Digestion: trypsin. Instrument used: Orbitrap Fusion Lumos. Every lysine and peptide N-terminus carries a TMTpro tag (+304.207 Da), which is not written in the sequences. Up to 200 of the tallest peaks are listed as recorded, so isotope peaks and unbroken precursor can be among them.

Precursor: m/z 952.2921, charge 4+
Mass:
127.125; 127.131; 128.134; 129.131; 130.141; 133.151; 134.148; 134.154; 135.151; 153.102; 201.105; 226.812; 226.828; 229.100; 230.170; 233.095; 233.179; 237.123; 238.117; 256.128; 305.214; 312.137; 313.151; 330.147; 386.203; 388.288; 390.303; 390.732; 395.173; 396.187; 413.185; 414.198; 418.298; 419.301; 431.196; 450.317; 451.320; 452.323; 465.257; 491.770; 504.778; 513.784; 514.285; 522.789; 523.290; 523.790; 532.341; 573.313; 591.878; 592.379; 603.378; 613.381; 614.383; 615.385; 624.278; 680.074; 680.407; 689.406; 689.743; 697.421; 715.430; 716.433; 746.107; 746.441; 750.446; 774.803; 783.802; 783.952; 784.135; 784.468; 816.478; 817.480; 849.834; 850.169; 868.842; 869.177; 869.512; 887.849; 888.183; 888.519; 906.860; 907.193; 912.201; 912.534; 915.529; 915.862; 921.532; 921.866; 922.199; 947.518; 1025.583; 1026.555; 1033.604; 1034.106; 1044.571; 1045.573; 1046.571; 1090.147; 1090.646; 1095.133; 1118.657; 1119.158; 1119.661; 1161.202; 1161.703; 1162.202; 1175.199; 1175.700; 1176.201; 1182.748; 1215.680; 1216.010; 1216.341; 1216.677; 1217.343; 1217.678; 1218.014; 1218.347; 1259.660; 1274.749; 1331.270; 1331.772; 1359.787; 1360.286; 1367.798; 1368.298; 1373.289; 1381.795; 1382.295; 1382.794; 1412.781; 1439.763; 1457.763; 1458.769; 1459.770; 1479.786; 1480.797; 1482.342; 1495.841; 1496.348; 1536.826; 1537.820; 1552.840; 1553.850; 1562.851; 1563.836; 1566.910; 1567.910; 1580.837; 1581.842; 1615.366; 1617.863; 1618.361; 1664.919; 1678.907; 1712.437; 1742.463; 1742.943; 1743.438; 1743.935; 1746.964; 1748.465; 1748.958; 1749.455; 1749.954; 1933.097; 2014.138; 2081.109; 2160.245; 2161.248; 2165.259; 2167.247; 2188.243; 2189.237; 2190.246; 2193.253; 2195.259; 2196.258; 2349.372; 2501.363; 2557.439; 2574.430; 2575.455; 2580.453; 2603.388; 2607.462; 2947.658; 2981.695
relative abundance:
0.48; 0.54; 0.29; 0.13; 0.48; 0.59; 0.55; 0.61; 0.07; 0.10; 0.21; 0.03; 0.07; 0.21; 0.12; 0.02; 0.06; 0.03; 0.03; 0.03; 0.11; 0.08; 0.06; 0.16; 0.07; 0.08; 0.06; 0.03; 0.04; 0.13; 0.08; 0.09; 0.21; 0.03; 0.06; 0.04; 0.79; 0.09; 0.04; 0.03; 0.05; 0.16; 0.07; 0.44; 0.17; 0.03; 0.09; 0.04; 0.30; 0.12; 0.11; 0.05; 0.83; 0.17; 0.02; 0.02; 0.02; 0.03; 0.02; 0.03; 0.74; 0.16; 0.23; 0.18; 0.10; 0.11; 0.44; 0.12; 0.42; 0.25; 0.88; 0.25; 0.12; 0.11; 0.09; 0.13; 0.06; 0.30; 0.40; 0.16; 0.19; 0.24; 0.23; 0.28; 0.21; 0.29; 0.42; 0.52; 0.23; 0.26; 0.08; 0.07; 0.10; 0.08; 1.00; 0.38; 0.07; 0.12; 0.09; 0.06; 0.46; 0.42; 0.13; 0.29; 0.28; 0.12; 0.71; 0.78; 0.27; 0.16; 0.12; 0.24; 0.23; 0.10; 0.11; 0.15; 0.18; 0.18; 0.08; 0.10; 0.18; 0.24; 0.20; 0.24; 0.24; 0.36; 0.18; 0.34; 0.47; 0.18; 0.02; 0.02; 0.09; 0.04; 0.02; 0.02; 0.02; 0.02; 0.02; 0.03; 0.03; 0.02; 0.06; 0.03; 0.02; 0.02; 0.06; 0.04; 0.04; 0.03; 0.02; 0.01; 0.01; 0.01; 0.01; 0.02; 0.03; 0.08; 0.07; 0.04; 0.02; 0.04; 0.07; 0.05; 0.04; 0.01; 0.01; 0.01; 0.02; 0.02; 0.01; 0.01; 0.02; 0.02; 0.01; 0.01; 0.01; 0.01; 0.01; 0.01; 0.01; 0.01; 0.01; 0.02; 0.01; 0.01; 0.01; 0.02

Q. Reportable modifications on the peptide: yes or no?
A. None.

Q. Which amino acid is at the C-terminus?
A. Lysine, symbol K.

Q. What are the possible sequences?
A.
1. INAFKPTADRPFVLGLPTGGTPMTTYK, high, 99%

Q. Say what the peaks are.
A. [(451.320, "y1"), (614.383, "y2"), (715.430, "y3"), (816.478, "y4"), (947.518, "y5"), (1044.571, "y6"), (522.789, "y6^2"), (573.313, "y7^2"), (1259.660, "y9"), (1457.763, "y11"), (418.298, "b1"), (532.341, "b2"), (603.378, "b3"), (750.446, "b4"), (1182.748, "b5"), (591.878, "b5^2"), (1566.910, "b9"), (783.952, "b9^2"), (1033.604, "b13^2"), (689.406, "b13^3"), (1090.147, "b14^2"), (1118.657, "b15^2"), (746.107, "b15^3"), (2349.372, "b16"), (1175.199, "b16^2"), (783.802, "b16^3"), (849.834, "b18^3"), (868.842, "b19^3"), (1331.270, "b20^2"), (887.849, "b20^3"), (1381.795, "b21^2"), (921.532, "b21^3"), (1495.841, "b23^2"), (697.421, "y3-18"), (465.257, "y5-18^2"), (1026.555, "y6-18"), (513.784, "y6-18^2"), (1439.763, "y11-18"), (1552.840, "y12-18"), (1373.289, "b21-17^2"), (390.303, "a1"), (201.105, "int PM-28"), (229.100, "int PM"), (233.095, "int MT"), (238.117, "int PTG-18"), (256.128, "int PTG"), (312.137, "int TPM-18"), (313.151, "int PTGG"), (330.147, "int TPM"), (414.198, "int PTGGT"), (431.196, "int TPMT"), (305.214, "cleaved tag"), (127.125, "reporter"), (127.131, "reporter"), (128.134, "reporter"), (129.131, "reporter"), (130.141, "reporter"), (133.151, "reporter"), (134.148, "reporter"), (134.154, "reporter"), (135.151, "reporter"), (419.301, "b1 13C"), (452.323, "y1 13C"), (514.285, "y6-18^2 13C"), (523.290, "y6^2 13C"), (523.790, "y6^2 13C2"), (592.379, "b5^2 13C"), (615.385, "y2 13C"), (689.743, "b13^3 13C"), (716.433, "y3 13C"), (746.441, "b15^3 13C"), (784.135, "b16^3 13C"), (784.468, "b16^3 13C2"), (817.480, "y4 13C"), (850.169, "b18^3 13C"), (869.177, "b19^3 13C"), (869.512, "b19^3 13C2"), (888.183, "b20^3 13C"), (888.519, "b20^3 13C2"), (921.866, "b21^3 13C"), (922.199, "b21^3 13C2"), (1034.106, "b13^2 13C"), (1045.573, "y6 13C"), (1046.571, "y6 13C2"), (1090.646, "b14^2 13C"), (1119.158, "b15^2 13C"), (1119.661, "b15^2 13C2"), (1175.700, "b16^2 13C"), (1176.201, "b16^2 13C2"), (1331.772, "b20^2 13C"), (1382.295, "b21^2 13C"), (1382.794, "b21^2 13C2"), (1458.769, "y11 13C"), (1459.770, "y11 13C2"), (1496.348, "b23^2 13C"), (1553.850, "y12-18 13C"), (1567.910, "b9 13C")]

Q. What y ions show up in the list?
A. y1, y2, y3, y4, y5, y6, y7, y9 and y11.

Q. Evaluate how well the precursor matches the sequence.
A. That is an error of -0.8 ppm, since the calculated m/z is 952.2928.